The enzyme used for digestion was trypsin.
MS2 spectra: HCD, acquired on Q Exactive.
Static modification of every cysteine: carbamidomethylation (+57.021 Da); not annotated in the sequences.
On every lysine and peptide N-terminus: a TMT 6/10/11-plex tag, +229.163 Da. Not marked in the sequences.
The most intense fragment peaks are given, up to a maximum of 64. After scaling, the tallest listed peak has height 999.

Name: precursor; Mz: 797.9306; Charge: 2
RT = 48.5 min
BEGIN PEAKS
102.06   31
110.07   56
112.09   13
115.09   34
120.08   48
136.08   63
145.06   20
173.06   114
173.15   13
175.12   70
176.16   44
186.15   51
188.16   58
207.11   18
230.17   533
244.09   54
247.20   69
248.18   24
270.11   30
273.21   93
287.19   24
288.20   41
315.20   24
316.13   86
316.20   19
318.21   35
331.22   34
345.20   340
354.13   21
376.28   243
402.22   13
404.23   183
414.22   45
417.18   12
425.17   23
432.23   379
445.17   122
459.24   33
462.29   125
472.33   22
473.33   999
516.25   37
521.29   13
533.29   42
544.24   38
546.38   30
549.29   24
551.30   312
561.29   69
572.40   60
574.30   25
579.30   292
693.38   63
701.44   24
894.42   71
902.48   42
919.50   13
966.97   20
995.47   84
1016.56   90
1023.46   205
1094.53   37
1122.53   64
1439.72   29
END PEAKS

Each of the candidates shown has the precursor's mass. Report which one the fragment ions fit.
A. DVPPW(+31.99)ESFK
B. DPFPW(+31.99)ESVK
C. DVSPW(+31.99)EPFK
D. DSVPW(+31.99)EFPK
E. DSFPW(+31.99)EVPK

E, that is, DSFPW(+31.99)EVPK. The b and y ion matches total 2 for A, 2 for B, 2 for C, 5 for D and 12 for E.

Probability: 90%
Assigned peaks: 102.06 = immonium E | 120.08 = immonium F | 230.17 = intact tag | 316.13 = internal-PW(+31.99) | 345.20 = b1 | 376.28 = y1 | 404.23 = a2 | 414.22 = b2-H2O | 432.23 = b2 | 445.17 = internal-PW(+31.99)E | 473.33 = y2 | 544.24 = internal-PW(+31.99)EV | 551.30 = a3 | 561.29 = b3-H2O | 572.40 = y3 | 579.30 = b3 | 701.44 = y4 | 894.42 = b5 | 902.48 = y5-NH3 | 919.50 = y5 | 995.47 = a6 | 1016.56 = y6 | 1023.46 = b6 | 1094.53 = a7 | 1122.53 = b7